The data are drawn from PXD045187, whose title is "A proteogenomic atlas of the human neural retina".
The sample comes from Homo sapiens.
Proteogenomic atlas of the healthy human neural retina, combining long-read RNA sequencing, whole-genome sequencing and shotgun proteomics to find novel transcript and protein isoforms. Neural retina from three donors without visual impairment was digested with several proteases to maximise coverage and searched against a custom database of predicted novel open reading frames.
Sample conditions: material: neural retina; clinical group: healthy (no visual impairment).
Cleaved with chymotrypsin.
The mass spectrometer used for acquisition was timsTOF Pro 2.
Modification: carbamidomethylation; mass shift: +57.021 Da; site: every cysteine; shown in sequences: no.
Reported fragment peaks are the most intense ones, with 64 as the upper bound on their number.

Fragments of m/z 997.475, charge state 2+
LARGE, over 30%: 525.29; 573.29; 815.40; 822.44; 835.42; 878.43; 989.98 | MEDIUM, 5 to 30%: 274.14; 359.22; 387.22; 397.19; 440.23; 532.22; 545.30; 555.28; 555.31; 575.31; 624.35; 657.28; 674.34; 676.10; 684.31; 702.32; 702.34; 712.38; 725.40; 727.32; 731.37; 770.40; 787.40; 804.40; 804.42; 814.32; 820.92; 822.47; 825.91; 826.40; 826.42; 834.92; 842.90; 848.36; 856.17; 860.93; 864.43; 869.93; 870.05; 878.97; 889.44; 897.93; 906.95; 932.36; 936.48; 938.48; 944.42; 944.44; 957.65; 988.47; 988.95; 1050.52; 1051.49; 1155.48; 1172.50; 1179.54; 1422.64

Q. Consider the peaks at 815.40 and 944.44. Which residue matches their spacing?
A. The interval measures 129.04 and matches glutamate (E), residue mass 129.04.

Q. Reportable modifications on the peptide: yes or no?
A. None to report.

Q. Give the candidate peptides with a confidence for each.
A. SEGLWEIENNPTVKASGY
Posterior probability: 0.99
Other contenders: none

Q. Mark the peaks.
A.
555.28	b5-H2O
624.35	y6
684.31	b6-H2O
702.32	b6
702.34	y13-H2O²⁺
725.40	y7
787.40	a7
804.40	y14²⁺
804.42	y8-H2O
815.40	b7
822.44	y8
825.91	b15-H2O²⁺
826.40	b15-NH3²⁺
826.42	b15-H2O²⁺ isotope
834.92	b15²⁺
860.93	y15²⁺
869.93	b16-NH3²⁺
878.43	b16²⁺
889.44	y16²⁺
897.93	b17-H2O²⁺
906.95	b17²⁺
936.48	y9
944.44	b8
988.47	prec-H2O²⁺
988.95	prec-NH3²⁺
1050.52	y10
1155.48	b10-NH3
1172.50	b10
1179.54	y11